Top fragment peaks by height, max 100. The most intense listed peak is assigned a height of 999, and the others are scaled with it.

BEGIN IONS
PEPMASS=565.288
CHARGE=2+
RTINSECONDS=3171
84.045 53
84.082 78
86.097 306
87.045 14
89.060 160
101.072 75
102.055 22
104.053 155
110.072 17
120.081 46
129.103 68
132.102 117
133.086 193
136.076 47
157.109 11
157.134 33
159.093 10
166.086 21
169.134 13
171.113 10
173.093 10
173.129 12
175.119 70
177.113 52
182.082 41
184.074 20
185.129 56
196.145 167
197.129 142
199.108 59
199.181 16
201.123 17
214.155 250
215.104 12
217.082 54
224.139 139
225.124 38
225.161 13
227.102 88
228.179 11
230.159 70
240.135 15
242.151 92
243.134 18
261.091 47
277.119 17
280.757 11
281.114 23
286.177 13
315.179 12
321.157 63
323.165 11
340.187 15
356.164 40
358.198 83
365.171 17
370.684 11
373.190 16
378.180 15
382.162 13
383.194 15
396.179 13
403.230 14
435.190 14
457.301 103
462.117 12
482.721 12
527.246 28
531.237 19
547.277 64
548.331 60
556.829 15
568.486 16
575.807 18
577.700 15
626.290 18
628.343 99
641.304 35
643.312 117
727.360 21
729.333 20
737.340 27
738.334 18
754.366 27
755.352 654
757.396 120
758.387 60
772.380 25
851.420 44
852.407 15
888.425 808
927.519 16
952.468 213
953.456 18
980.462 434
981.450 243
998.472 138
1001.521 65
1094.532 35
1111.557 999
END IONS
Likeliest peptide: QLMERNPEI (99%)
Molecular formula: C47H80N14O16S; Backbone bonds with an ion: 5 of 8; Source protein: Ubiquilin-4 (UBQLN4, Q9NRR5); Position in protein: 227-235; Taxon: Homo sapiens; Order not shown by the fragments: Q1-L2, R5-N6, P7-E8
Explained peaks:
| m/z | ion |
|---|---|
| 84.045 | immonium E-H2O |
| 86.097 | immonium L/I |
| 101.072 | a1 |
| 102.055 | immonium E |
| 104.053 | immonium M |
| 132.102 | y1 |
| 199.108 | internal PE-CO |
| 214.155 | a2 |
| 224.139 | b2-H2O |
| 225.124 | b2-NH3 |
| 227.102 | internal PE |
| 242.151 | b2 |
| 243.134 | y2-H2O |
| 261.091 | internal ME |
| 321.157 | b5-NH3 2+ |
| 340.187 | y3-H2O |
| 356.164 | b3-NH3 |
| 358.198 | y3 |
| 370.684 | y6-NH3 2+ |
| 373.190 | b3 |
| 378.180 | b6-NH3 2+ |
| 531.237 | internal MERN |
| 628.343 | y5 |
| 641.304 | b5-NH3 |
| 754.366 | b6-H2O |
| 755.352 | b6-NH3 |
| 772.380 | b6 |
| 851.420 | b7-H2O |
| 852.407 | b7-NH3 |
| 888.425 | y7 |
| 980.462 | b8-H2O |
| 981.450 | b8-NH3 |
| 998.472 | b8 |

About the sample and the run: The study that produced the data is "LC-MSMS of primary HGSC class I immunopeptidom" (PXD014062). In terms of species, the sample is from Homo sapiens. Undigested sample; no protease applied. The mass spectrometer used for acquisition was Q Exactive HF.